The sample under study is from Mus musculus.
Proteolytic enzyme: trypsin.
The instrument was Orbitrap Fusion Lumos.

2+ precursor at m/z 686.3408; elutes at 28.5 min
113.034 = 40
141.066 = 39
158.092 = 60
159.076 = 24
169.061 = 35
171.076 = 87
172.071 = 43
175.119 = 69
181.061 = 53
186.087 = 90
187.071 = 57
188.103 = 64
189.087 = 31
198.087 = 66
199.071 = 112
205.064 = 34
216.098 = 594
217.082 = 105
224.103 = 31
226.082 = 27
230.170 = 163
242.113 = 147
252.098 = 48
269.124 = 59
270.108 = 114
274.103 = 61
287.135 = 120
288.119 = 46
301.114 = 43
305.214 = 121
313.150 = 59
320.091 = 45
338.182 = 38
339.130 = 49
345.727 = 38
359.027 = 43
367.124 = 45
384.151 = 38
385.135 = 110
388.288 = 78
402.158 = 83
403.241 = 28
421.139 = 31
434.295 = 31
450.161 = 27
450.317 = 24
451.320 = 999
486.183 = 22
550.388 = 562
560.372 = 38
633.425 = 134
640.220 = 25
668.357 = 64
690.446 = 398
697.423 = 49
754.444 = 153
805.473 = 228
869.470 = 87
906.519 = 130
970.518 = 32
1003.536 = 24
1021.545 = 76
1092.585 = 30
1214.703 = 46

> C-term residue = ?
The residue is lysine (K).

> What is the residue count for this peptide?
Length: 10 residues.

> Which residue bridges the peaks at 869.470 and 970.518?
The separation is 101.048, consistent with threonine (T) at residue mass 101.048.

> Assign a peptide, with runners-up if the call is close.
* TNADTDGM[Oxidation]VK[TMTpro] 0.99

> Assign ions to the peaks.
158.09	internal NA-CO
159.08	internal AD-CO
186.09	internal NA
187.07	internal AD
188.10	a2
189.09	internal DT-CO
198.09	b2-H2O
199.07	b2-NH3
205.06	internal GM[Oxidation]
216.10	b2
217.08	internal DT
269.12	b3-H2O
270.11	b3-NH3
274.10	internal TDG
287.14	b3
288.12	internal ADT
301.11	internal NAD
305.21	tag ion
320.09	internal DGM[Oxidation]
384.15	b4-H2O
385.14	b4-NH3
402.16	b4
421.14	internal TDGM[Oxidation]
434.30	y1-NH3
451.32	y1
486.18	b5-NH3
550.39	y2
633.43	y3-CH4SO
690.45	y4-CH4SO
697.42	y3
754.44	y4
805.47	y5-CH4SO
869.47	y5
906.52	y6-CH4SO
970.52	y6
1021.55	y7-CH4SO
1092.59	y8-CH4SO

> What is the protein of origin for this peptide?
Dihydrolipoyl dehydrogenase, mitochondrial (Dld, O08749), residues 431 to 440.

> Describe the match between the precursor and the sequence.
Referenced to the computed m/z of 686.3409, the error is -0.1 ppm.

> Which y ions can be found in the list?
y1, y2, y3, y4, y5 and y6.